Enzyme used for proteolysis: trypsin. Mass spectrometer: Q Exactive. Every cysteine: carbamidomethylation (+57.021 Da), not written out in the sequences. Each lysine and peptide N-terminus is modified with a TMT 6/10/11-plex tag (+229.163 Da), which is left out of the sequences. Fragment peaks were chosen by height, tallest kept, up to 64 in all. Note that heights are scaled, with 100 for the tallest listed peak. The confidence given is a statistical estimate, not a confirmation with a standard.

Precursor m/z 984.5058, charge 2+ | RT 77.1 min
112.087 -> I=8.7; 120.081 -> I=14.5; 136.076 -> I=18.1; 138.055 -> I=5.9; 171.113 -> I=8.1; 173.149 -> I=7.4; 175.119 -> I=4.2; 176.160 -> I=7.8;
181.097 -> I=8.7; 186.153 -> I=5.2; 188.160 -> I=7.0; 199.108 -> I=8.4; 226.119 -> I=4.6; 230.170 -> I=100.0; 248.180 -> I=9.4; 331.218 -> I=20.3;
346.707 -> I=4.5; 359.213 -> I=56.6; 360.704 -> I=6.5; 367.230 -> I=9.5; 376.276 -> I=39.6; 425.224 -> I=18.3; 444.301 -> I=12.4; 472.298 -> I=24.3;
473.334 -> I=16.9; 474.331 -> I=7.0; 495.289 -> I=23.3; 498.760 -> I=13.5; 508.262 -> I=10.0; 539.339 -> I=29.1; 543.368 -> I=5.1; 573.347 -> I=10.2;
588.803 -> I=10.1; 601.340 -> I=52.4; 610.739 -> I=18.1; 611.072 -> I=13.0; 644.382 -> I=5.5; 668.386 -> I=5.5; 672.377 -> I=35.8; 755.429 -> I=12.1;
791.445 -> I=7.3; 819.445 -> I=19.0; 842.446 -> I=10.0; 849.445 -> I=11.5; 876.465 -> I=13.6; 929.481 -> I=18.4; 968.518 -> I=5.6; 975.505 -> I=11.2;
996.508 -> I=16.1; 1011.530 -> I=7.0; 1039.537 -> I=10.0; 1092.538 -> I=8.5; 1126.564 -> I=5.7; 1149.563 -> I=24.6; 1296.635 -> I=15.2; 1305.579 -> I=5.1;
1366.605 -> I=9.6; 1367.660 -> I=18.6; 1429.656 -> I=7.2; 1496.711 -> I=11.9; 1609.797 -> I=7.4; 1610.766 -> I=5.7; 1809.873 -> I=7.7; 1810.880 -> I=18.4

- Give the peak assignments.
  376.276 -> y1; 539.339 -> y2; 668.386 -> y3; 842.446 -> y5; 929.481 -> y6; 1092.538 -> y7; 1149.563 -> y8; 1296.635 -> y9; 1367.660 -> y10; 1496.711 -> y11; 1609.797 -> y12; 359.213 -> b1; 472.298 -> b2; 601.340 -> b3; 672.377 -> b4; 819.445 -> b5; 876.465 -> b6; 1039.537 -> b7; 1126.564 -> b8; 1429.656 -> b11; 331.218 -> a1; 444.301 -> a2; 573.347 -> a3; 644.382 -> a4; 791.445 -> a5; 1011.530 -> a7; 975.505 -> precursor-H2O++; 120.081 -> imm. F; 136.076 -> imm. Y; 230.170 -> whole tag

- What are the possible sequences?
  EIEAFGYSSSEYK, 0.99

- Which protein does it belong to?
  Complement component 5 (C5, A0A0F6QMJ3), residues 1386 to 1398.